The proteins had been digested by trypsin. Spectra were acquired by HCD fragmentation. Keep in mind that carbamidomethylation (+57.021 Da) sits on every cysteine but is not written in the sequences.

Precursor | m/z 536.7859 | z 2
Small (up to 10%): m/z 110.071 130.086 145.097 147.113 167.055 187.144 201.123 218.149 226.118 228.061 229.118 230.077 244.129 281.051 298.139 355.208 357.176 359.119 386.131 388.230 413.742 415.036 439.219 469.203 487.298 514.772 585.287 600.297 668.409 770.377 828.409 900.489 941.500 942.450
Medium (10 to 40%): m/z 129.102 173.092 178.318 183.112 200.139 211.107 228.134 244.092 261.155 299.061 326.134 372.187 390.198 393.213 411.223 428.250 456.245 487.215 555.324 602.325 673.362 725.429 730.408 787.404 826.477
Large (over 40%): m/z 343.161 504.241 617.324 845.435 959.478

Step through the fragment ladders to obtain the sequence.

Precursor m/z 536.7859 at 2+ works out to 1071.557 Da neutral mass.

From the C-terminus, the y series, with water plus one proton (19.018) as its origin:
y1 147.113: +128.095 = K
y2 261.155: +114.042 = N
y3 390.198: +129.043 = E
y4 504.241: +114.043 = N
y5 617.324: +113.083 = L/I
y6 730.408: +113.084 = L/I
y7 845.435: +115.027 = D
y8 959.478: +114.043 = N
Whole peptide (MH+) minus the last y ion: 113.09 = L/I

b fragments, read from the N-terminus, starting with one proton (1.007):
b2 228.134: +227.127 = a gap that could be A + R, or L/I + N, or Q + V
b3 343.161: +115.027 = D
b4 456.245: +113.084 = L/I

With a calculated mass of 1071.556 Da, LNDIINENK is the matched peptide. The ladders do not distinguish L from I.

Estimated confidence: very strong
What each peak is: y1-H2O 129.10 | y1-NH3 130.09 | y1 147.11 | a2 200.14 | int(DI-CO) 201.12 | b2-NH3 211.11 | b2 228.13 | int(DI) 229.12 | int(ND) 230.08 | int(NE) 244.09 | y2-NH3 244.13 | y2 261.16 | b3-NH3 326.13 | b3 343.16 | int(INE) 357.18 | y3-H2O 372.19 | y3 390.20 | a4 428.25 | b4-NH3 439.22 | b4 456.25 | y4-NH3 487.22 | y4 504.24 | y5-NH3 600.30 | y5 617.32 | y6 730.41 | y7-NH3 828.41 | y7 845.44 | y8-NH3 942.45 | y8 959.48
Probably co-isolated: TAINADVAAAR (2+), giving b2 173.09 | y4 388.23 | y5 487.30 | y6 602.33 | y7 673.36 | y8 787.40 | y9 900.49